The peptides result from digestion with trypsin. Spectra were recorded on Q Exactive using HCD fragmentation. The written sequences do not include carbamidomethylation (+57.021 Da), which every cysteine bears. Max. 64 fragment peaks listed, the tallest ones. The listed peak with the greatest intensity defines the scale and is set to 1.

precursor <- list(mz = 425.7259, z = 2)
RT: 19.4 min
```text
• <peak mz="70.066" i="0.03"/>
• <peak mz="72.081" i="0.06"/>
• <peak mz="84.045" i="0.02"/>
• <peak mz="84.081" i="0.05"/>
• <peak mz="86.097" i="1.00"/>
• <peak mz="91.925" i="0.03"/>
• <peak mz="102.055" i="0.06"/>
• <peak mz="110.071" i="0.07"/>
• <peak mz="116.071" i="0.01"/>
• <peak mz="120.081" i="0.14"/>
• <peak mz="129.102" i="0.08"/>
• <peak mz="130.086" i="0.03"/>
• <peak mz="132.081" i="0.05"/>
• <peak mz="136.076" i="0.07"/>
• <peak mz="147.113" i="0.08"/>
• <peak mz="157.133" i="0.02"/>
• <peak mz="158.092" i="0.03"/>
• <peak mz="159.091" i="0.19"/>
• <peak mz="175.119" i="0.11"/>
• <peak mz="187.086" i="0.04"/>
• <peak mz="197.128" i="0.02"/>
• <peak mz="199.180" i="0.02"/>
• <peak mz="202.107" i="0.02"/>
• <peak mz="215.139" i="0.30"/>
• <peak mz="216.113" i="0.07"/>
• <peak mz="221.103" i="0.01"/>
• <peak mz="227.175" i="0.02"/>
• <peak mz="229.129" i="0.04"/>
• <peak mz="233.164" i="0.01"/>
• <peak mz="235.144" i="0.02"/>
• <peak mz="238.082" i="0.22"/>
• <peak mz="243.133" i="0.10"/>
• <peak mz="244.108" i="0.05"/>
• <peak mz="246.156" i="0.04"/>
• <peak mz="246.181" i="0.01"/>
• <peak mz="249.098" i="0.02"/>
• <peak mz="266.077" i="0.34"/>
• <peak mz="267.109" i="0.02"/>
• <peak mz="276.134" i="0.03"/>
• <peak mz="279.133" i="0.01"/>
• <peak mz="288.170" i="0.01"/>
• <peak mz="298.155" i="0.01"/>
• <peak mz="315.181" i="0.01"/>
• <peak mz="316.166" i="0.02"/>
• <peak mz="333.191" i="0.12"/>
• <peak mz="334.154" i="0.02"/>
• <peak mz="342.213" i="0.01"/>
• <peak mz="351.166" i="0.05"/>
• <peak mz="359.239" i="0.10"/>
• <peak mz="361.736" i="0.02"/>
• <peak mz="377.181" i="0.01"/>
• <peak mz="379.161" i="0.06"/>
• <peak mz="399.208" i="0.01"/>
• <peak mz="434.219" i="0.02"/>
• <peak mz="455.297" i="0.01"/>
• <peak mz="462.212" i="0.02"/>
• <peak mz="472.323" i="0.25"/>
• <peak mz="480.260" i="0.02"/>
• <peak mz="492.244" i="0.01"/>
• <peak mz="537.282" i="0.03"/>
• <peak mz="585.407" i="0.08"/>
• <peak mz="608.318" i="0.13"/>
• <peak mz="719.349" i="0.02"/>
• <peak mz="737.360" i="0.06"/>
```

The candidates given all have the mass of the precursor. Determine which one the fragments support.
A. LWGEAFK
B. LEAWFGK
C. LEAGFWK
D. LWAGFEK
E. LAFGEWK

Option C.

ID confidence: 99%
Peak assignments: [(84.045, "E-H2O immonium"), (84.081, "K-NH3 immonium"), (86.097, "L/I immonium"), (102.055, "E immonium"), (120.081, "F immonium"), (129.102, "y1-H2O"), (130.086, "y1-NH3"), (147.113, "y1"), (159.091, "W immonium"), (215.139, "a2"), (243.133, "b2"), (276.134, "internal AGF"), (315.181, "y2-H2O"), (316.166, "y2-NH3"), (333.191, "y2"), (334.154, "internal FW"), (462.212, "internal AGFW"), (480.260, "y3"), (537.282, "y4"), (608.318, "y5"), (719.349, "y6-H2O"), (737.360, "y6")]